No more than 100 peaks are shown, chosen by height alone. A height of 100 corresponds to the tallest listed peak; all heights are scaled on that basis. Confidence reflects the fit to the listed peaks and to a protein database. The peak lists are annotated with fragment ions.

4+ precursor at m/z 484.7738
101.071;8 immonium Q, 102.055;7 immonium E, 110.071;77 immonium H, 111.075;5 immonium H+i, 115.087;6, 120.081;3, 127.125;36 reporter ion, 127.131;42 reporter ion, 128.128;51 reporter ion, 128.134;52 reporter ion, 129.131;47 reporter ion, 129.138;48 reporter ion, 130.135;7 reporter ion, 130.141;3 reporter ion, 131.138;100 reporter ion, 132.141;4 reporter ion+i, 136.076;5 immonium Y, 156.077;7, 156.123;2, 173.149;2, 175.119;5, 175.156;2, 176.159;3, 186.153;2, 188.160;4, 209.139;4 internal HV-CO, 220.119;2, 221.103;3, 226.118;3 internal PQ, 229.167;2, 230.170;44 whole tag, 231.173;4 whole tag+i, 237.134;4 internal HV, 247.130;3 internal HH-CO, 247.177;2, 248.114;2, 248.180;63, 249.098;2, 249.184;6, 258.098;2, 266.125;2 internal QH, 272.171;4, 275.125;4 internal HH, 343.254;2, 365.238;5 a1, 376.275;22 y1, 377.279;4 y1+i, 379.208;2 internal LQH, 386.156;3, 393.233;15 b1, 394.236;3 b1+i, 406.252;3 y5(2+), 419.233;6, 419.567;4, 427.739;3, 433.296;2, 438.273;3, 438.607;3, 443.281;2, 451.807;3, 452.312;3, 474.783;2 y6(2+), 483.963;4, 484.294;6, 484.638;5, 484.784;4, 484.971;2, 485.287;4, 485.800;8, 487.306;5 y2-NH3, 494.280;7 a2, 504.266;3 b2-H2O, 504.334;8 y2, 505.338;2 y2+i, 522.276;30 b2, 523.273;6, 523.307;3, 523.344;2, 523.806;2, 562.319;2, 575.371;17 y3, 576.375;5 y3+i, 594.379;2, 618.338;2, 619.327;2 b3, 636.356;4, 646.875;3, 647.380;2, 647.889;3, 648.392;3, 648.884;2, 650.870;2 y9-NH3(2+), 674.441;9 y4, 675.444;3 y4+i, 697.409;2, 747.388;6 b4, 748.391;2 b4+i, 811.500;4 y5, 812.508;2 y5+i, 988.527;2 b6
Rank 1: [TMT6plex]-YEPQLQHHVAQK[TMT6plex] (prob. 99%)
Calculated monoisotopic mass: 1935.0732 Da | Share of listed intensity explained: 76% | Backbone bonds with an ion: 10 of 11 | Protein: UDP-N-acetylhexosamine pyrophosphorylase (UAP1, I3J2Z6) | Protein positions: 345-356 | Protein's organism: Oreochromis niloticus | Precursor neutral mass: 1935.066 Da

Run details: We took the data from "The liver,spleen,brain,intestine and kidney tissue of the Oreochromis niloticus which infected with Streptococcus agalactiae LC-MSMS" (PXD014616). The sample is from Oreochromis niloticus niloticus. Protease: trypsin. MS instrument: Q Exactive | fragmentation: HCD.